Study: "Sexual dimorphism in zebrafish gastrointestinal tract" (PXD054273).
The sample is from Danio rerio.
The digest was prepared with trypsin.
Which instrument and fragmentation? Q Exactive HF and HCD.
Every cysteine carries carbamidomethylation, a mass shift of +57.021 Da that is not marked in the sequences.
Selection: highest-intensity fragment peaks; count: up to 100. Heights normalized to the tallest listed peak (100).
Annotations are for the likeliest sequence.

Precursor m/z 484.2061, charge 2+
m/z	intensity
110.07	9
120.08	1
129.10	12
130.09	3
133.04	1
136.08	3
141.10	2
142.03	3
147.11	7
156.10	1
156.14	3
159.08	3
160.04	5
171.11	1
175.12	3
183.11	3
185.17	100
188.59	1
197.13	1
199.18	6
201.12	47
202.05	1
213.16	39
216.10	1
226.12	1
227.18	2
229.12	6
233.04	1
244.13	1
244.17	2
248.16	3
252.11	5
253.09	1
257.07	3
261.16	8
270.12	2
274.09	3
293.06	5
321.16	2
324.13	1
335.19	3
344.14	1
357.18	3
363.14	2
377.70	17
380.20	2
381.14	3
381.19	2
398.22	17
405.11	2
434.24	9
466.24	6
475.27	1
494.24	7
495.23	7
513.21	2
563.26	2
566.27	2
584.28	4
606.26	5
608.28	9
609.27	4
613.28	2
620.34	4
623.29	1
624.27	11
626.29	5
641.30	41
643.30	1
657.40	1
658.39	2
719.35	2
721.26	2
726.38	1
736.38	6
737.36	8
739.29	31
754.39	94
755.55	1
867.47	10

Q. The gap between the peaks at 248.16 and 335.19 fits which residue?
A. That is a gap of 87.03, so it matches serine (S) (residue mass 87.03).

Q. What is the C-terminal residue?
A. The residue is lysine (K).

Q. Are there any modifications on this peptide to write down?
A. The answer is no.

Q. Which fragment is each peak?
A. 147.11: y1; 248.16: y2; 335.19: y3; 495.23: y4; 624.27: y5; 739.29: y6; 229.12: b2; 344.14: b3; 129.10: y1-H2O; 130.09: y1-NH3; 606.26: y5-H2O; 201.12: a2; 133.04: Imm-C(cam)

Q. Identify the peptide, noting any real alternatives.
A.
- DLDECSTK | near certain

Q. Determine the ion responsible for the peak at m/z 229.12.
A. m/z 229.12, ion b2, the first 2 residues (DL), charge 1+.

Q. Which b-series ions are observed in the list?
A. b2 and b3.

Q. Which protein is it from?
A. Fibrillin-1 (fbn1, A0AC58HW06), residues 2526 to 2533 (other genes whose proteins hold it: 2).

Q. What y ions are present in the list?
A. y1, y2, y3, y4, y5 and y6.